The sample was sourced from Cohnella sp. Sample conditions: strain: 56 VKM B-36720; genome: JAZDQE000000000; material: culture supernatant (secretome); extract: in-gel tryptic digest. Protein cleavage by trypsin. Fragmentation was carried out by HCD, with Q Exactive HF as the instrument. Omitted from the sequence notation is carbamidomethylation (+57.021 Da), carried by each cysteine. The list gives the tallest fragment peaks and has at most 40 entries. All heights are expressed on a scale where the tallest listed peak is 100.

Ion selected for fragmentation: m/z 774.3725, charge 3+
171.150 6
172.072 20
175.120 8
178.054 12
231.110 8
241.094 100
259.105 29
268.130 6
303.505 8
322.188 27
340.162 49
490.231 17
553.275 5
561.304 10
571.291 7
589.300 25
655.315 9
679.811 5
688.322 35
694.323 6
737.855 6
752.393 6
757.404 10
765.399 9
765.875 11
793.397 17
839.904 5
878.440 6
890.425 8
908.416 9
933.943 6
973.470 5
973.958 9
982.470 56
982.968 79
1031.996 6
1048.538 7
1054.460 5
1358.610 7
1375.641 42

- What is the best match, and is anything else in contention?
  NGSVPSTGFVPAGNQDGNGKDFR
ID confidence: 0.99

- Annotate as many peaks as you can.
  172.072 [b2], 175.120 [y1], 231.110 [a3], 241.094 [b3-H2O], 259.105 [b3], 322.188 [y2], 340.162 [b4-H2O], 490.231 [int(PSTGF)], 589.300 [int(PSTGFV)], 679.811 [y13-NH3²⁺], 688.322 [y13²⁺], 737.855 [y14²⁺], 793.397 [y7], 839.904 [y16²⁺], 890.425 [y17²⁺], 908.416 [y8], 933.943 [y18²⁺], 973.470 [y19-H2O²⁺], 973.958 [y19-NH3²⁺], 982.470 [y19²⁺], 982.968 [y19²⁺ M+1], 1031.996 [y20²⁺], 1358.610 [y13-NH3], 1375.641 [y13]

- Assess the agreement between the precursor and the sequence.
  The computed m/z is 774.3684; the error is therefore +5.4 ppm.

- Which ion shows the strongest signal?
  Peak at m/z 241.094, assigned b3-H2O: the first 3 residues (NGS), charge 1+ after loss of water.

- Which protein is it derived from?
  Peptide ABC transporter substrate-binding protein (KB449_21935, A0ABT6TL90, Cohnella hashimotonis), residues 355 to 377.

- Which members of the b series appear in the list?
  b2 and b3.